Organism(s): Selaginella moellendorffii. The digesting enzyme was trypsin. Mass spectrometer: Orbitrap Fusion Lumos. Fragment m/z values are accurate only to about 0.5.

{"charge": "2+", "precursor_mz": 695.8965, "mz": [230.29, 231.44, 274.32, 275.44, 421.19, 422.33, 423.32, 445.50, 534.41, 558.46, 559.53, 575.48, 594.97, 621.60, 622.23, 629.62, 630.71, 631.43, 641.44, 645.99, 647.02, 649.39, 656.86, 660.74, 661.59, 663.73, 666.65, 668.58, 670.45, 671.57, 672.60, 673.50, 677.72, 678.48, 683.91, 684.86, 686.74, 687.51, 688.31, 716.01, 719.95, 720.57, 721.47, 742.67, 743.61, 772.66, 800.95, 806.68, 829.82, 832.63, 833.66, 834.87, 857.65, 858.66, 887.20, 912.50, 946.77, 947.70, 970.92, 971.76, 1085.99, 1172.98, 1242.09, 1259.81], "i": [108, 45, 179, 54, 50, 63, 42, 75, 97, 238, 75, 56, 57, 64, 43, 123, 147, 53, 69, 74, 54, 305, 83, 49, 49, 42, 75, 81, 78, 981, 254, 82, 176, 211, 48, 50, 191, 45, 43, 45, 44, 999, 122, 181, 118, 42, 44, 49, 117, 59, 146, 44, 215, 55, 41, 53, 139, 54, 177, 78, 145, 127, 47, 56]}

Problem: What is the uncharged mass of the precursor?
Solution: The neutral mass is 1389.778 Da, from (m/z − 1.00728) × 2.

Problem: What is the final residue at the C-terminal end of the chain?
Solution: Residue: leucine or isoleucine (L/I).

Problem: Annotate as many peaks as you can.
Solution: 720.57: y7, 671.57: b6, 649.39: y6, 672.60: b6 13C, 558.46: b5, 857.65: b8, 742.67: b7, 970.92: b9, 833.66: y8, 1085.99: b10, 946.77: y9, 1172.98: b11, 721.47: y7 13C, 534.41: y5, 971.76: b9 13C, 559.53: b5 13C, 445.50: b4, 858.66: b8 13C, 947.70: y9 13C, 631.43: y6-H2O, 421.19: y4

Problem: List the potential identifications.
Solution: IFAILIADLDSSL
Confidence in the match: 99%

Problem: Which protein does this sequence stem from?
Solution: Peptidase M20 dimerisation domain-containing protein (SELMODRAFT_114521, D8SDD4), residues 421 to 433.

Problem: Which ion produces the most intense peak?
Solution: The signal at m/z 720.57 corresponds to y7, namely the last 7 residues (ADLDSSL), charge 1+.